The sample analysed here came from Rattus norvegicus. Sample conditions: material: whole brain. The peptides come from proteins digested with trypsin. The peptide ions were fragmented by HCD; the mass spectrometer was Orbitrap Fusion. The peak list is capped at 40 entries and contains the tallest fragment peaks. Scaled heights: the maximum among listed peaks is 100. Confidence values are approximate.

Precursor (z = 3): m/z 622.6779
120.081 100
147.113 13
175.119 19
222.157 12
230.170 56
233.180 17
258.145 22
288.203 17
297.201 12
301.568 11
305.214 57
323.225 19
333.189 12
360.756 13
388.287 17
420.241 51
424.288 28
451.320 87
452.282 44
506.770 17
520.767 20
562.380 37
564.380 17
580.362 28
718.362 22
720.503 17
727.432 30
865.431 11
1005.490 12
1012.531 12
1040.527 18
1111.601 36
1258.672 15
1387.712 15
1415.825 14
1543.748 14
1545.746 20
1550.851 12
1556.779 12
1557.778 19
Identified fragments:
120.081	imm(F)
258.145	int ASV
305.214	tag ion
451.320	y1
520.767	b6^2
580.362	y2
718.362	b3-17
727.432	y3
865.431	b4-17
1012.531	a6
1040.527	b6
1387.712	y9-18
Candidate peptides: {"(tmtpro)-RNC(cam)FASVFEK(tmtpro)": "very likely"}
Chemical formula: C71[13C]14H134N18[15N]4O22S; Calculated monoisotopic mass: 1865.0115 Da; Precursor error: +0.2 ppm; Explained intensity: 42%; Cleavages seen: 4 of 9; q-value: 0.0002; Observed mass: 1865.012 Da